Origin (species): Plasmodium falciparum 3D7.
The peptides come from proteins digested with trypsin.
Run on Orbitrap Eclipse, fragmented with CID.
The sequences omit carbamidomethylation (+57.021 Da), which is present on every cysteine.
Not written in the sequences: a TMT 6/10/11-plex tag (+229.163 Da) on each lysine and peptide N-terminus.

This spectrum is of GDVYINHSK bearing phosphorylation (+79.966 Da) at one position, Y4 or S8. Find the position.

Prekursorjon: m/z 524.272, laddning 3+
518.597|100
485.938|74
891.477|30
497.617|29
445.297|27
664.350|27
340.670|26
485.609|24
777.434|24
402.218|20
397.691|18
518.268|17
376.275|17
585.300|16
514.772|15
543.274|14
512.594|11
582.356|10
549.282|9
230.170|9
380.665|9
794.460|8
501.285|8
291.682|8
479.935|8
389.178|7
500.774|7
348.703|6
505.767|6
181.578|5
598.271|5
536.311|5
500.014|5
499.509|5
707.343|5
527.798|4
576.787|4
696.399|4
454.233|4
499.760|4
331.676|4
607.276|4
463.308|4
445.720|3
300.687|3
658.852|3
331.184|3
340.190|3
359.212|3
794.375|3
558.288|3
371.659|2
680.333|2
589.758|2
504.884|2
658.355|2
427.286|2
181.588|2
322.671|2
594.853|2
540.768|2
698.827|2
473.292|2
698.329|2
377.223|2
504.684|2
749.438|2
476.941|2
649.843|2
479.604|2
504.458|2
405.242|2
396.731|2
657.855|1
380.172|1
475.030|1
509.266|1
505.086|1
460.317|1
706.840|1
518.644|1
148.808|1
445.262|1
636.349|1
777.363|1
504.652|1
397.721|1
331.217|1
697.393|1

The site of modification is S8; the peptide is GDVYINHS[Phospho]K. y3++ at 340.670, b4 at 664.350 and b6 at 891.477 can be explained by S8 but not by Y4.

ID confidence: very strong
Explained peaks: intact tag (230.170); y3-H3PO4++ (291.682); y3++ (340.670); y4-H3PO4++ (348.703); y1 (376.275); y4-NH3++ (389.178); y4++ (397.691); b2 (402.218); y5-H3PO4++ (405.242); y2-H3PO4 (445.297); y5-NH3++ (445.720); y5++ (454.233); a3 (473.292); b3 (501.285); b7-H2O++ (505.767); b7++ (514.772); precursor-H2O+++ (518.268); precursor-NH3+++ (518.597); y7-H3PO4++ (536.311); y2 (543.274); b8-H3PO4++ (549.282); y7-NH3++ (576.787); y3-H3PO4 (582.356); y7++ (585.300); b8-NH3++ (589.758); b8++ (598.271); b4 (664.350); y3 (680.333); y4-H3PO4 (696.399); a5 (749.438); b5 (777.434); y4 (794.375); b6 (891.477)